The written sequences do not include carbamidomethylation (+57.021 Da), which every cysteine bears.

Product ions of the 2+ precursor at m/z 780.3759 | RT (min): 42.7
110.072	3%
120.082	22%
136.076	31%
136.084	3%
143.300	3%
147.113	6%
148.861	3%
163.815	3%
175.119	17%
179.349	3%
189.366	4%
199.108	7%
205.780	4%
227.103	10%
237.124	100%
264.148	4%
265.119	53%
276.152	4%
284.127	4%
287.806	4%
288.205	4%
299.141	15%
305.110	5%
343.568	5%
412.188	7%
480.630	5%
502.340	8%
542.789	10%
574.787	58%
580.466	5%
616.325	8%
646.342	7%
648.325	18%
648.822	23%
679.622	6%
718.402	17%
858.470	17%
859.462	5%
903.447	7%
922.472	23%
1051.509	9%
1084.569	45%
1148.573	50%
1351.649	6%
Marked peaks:
237.124 a2+
574.787 y10++
265.119 b2+
1148.573 y10+
1084.569 y10-CH4SO+
136.076 immonium Y
648.822 y11++ isotope
922.472 y8+
120.082 immonium F
648.325 y11++
175.119 y1+
858.470 y8-CH4SO+
718.402 y6+
542.789 y10-CH4SO++
227.103 int. PE
1051.509 y9+
502.340 y4+
616.325 y11-CH4SO++
412.188 b3+
199.108 int. PE-CO
284.127 int. PEG
288.205 y2+
Ranked matches:
  TYFPEGM(+15.99)SETLIR: almost certain
Theoretical neutral mass: 1558.7337 Da; Source protein: STE20-related kinase adapter protein beta (STRADB, Q9C0K7); Taxon: Homo sapiens; Measured neutral mass: 1558.737 Da; Order taken from the database: T1-Y2, G6-M7, S8-E9, T10-L11

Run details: Organism: Homo sapiens. Digestion was done with trypsin. Ions fragmented via HCD.